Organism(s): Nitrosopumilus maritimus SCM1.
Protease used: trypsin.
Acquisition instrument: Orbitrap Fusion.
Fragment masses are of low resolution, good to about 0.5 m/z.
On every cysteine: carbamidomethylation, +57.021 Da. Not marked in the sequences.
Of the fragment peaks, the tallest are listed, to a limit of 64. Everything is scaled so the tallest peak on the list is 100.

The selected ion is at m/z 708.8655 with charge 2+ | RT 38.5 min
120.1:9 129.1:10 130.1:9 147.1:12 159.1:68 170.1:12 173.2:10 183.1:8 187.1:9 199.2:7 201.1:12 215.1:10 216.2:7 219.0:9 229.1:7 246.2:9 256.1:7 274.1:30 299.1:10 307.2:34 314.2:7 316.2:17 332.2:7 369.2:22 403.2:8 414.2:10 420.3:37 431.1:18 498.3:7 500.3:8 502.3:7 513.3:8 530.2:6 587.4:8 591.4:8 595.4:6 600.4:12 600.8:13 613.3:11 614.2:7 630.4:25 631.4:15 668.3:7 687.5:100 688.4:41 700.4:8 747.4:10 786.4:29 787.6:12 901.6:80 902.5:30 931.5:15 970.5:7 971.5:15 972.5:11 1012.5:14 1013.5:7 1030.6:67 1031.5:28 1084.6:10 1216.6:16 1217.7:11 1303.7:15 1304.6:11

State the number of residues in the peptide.
Number of residues: 12.

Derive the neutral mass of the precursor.
The neutral mass is 1415.716 Da, from (m/z − 1.00728) × 2.

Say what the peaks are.
129.1: y1-H2O, 147.1: y1, 159.1: immonium W, 173.2: a2, 183.1: b2-H2O, 201.1: b2, 307.2: y2, 369.2: b3-H2O, 403.2: y3-NH3, 420.3: y3, 498.3: b4-H2O, 613.3: b5-H2O, 630.4: y5, 631.4: b5, 687.5: y6, 688.4: y6 13C, 786.4: y7, 787.6: y7 13C, 901.6: y8, 902.5: y8 13C, 1012.5: y9-H2O, 1030.6: y9, 1031.5: y9 13C, 1216.6: y10, 1217.7: y10 13C, 1303.7: y11, 1304.6: y11 13C

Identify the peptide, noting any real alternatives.
LSWEDVGPILCK
Confidence: near certain
Alternative assignments: none

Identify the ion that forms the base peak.
The signal at m/z 687.5 is annotated y6: the last 6 residues (GPILCK), charge 1+.

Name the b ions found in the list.
b2 and b5.

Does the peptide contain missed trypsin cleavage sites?
No.

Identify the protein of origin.
Uncharacterized protein (Nmar_1158, A9A5P9), residues 349 to 360.